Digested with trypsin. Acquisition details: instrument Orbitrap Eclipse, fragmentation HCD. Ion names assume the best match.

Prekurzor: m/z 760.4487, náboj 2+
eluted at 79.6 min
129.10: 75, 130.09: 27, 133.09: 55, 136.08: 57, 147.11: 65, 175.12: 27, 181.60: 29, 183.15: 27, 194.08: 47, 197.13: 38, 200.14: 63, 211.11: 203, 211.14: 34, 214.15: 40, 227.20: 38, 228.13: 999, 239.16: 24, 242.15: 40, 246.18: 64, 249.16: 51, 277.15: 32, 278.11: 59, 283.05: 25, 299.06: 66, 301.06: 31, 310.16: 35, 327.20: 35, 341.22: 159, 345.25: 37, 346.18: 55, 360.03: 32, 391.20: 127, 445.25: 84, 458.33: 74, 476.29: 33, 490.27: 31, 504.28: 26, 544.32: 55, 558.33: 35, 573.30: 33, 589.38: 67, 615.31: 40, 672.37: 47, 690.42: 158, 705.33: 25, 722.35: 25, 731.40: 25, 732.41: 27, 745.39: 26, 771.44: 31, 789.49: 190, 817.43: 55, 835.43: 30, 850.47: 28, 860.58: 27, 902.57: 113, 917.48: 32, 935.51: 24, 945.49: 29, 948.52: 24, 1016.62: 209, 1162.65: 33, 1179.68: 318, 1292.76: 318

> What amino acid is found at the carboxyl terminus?
K (lysine).

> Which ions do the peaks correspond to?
[(147.11, "y(1) +K"), (246.18, "y(2) +V"), (345.25, "y(3) +V"), (458.33, "y(4) +L"), (589.38, "y(5) +M"), (690.42, "y(6) +T"), (789.49, "y(7) +V"), (902.57, "y(8) +L"), (1016.62, "y(9) +N"), (1179.68, "y(10) +Y"), (1292.76, "y(11) +I"), (228.13, "b(2) +VQ"), (341.22, "b(3) +I"), (504.28, "b(4) +Y"), (731.40, "b(6) +NL"), (129.10, "y(1)-H2O"), (130.09, "y(1)-NH3"), (1162.65, "y(10)-NH3"), (211.11, "b(2)-NH3"), (200.14, "a(2)"), (476.29, "a(4)"), (214.15, "int QI-CO"), (242.15, "int QI"), (249.16, "int IY-CO"), (277.15, "int IY"), (278.11, "int YN"), (327.20, "int NLV"), (346.18, "int TML"), (391.20, "int IYN"), (445.25, "int LVTM"), (490.27, "int YNLV"), (136.08, "immonium Y")]

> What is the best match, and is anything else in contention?
VQIYNLVTMLVVK (0.99)